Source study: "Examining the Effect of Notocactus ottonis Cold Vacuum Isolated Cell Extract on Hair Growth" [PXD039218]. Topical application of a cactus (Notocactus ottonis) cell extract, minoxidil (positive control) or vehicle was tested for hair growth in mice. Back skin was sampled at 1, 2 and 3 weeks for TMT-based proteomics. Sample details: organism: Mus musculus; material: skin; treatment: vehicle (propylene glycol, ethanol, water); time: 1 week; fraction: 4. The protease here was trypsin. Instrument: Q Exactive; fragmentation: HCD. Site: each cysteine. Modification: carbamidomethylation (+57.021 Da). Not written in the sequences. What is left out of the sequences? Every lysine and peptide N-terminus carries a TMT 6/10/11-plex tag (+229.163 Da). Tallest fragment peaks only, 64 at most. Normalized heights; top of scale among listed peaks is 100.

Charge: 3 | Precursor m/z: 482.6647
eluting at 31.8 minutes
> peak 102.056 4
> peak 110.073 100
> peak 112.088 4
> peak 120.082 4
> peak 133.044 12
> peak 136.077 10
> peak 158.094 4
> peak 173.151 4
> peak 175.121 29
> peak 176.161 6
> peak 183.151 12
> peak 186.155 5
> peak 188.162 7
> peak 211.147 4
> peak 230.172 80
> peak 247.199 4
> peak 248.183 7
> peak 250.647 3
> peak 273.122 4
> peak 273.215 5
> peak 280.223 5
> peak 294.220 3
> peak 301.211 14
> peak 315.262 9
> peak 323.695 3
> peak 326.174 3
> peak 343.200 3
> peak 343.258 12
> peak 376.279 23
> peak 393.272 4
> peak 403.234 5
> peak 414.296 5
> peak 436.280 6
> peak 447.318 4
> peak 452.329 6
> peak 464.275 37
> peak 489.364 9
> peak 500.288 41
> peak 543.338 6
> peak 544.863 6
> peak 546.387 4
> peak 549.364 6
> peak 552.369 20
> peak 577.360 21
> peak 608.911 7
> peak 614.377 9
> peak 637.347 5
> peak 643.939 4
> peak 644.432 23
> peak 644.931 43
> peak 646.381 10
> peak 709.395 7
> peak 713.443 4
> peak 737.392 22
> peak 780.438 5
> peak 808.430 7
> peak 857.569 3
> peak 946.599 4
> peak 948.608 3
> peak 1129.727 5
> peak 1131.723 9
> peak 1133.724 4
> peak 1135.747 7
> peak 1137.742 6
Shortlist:
1. IAEAVKK: 85%
2. none of these: 15%
Modified residues: only the fixed ones | Molecular formula: C58[13C]12H123N12[15N]3O16 | Explained intensity: 24% | Cleavages seen: 6 of 6 | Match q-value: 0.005
Interpreted peaks:
> peak 102.056 4 "E immonium"
> peak 110.073 100 "unknown"
> peak 112.088 4 "unknown"
> peak 120.082 4 "unknown"
> peak 133.044 12 "unknown"
> peak 136.077 10 "unknown"
> peak 158.094 4 "unknown"
> peak 173.151 4 "unknown"
> peak 175.121 29 "unknown"
> peak 176.161 6 "unknown"
> peak 183.151 12 "unknown"
> peak 186.155 5 "unknown"
> peak 188.162 7 "unknown"
> peak 211.147 4 "unknown"
> peak 230.172 80 "cleaved tag"
> peak 247.199 4 "unknown"
> peak 248.183 7 "unknown"
> peak 250.647 3 "unknown"
> peak 273.122 4 "unknown"
> peak 273.215 5 "unknown"
> peak 280.223 5 "unknown"
> peak 294.220 3 "unknown"
> peak 301.211 14 "unknown"
> peak 315.262 9 "a(1)"
> peak 323.695 3 "unknown"
> peak 326.174 3 "unknown"
> peak 343.200 3 "unknown"
> peak 343.258 12 "b(1)"
> peak 376.279 23 "y(1)"
> peak 393.272 4 "unknown"
> peak 403.234 5 "unknown"
> peak 414.296 5 "b(2)"
> peak 436.280 6 "unknown"
> peak 447.318 4 "unknown"
> peak 452.329 6 "y(4)^2"
> peak 464.275 37 "unknown"
> peak 489.364 9 "unknown"
> peak 500.288 41 "unknown"
> peak 543.338 6 "b(3)"
> peak 544.863 6 "unknown"
> peak 546.387 4 "unknown"
> peak 549.364 6 "unknown"
> peak 552.369 20 "y(6)^2"
> peak 577.360 21 "unknown"
> peak 608.911 7 "unknown"
> peak 614.377 9 "b(4)"
> peak 637.347 5 "unknown"
> peak 643.939 4 "unknown"
> peak 644.432 23 "unknown"
> peak 644.931 43 "unknown"
> peak 646.381 10 "unknown"
> peak 709.395 7 "unknown"
> peak 713.443 4 "b(5)"
> peak 737.392 22 "unknown"
> peak 780.438 5 "unknown"
> peak 808.430 7 "unknown"
> peak 857.569 3 "unknown"
> peak 946.599 4 "unknown"
> peak 948.608 3 "unknown"
> peak 1129.727 5 "unknown"
> peak 1131.723 9 "unknown"
> peak 1133.724 4 "unknown"
> peak 1135.747 7 "unknown"
> peak 1137.742 6 "unknown"